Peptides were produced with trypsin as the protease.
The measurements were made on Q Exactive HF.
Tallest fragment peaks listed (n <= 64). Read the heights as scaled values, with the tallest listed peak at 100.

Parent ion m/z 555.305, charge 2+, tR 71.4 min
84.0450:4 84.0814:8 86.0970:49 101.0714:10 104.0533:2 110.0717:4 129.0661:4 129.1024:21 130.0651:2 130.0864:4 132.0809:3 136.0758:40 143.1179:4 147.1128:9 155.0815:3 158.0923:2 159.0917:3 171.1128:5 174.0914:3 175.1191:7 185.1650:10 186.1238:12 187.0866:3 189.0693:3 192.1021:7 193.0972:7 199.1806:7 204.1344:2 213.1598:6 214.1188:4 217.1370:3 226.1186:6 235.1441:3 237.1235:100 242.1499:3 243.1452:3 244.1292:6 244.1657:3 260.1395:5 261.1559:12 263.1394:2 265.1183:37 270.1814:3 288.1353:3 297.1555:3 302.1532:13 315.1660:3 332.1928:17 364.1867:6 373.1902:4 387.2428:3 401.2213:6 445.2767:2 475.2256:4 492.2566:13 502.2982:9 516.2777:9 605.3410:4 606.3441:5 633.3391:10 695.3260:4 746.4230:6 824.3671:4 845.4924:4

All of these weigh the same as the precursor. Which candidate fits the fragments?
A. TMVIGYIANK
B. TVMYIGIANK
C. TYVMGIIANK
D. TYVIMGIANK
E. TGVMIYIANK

Candidate D, TYVIMGIANK.

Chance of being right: 99%
Annotation:
m/z 84.08: imm K-17
m/z 86.10: imm L/I
m/z 104.05: imm M
m/z 129.10: y1-18
m/z 130.09: y1-17
m/z 136.08: imm Y
m/z 143.12: int(GI-28)
m/z 147.11: y1
m/z 171.11: int(GI)
m/z 185.17: int(VI-28)
m/z 189.07: int(MG)
m/z 213.16: int(VI)
m/z 235.14: int(YV-28)
m/z 237.12: a2
m/z 242.15: int(GIA)
m/z 243.15: y2-18
m/z 244.13: y2-17
m/z 261.16: y2
m/z 263.14: int(YV)
m/z 265.12: b2
m/z 302.15: int(IMG)
m/z 315.17: y3-17
m/z 332.19: y3
m/z 364.19: b3
m/z 373.19: int(MGIA)
m/z 401.22: int(VIMG)
m/z 445.28: y4
m/z 502.30: y5
m/z 633.34: y6
m/z 746.42: y7
m/z 845.49: y8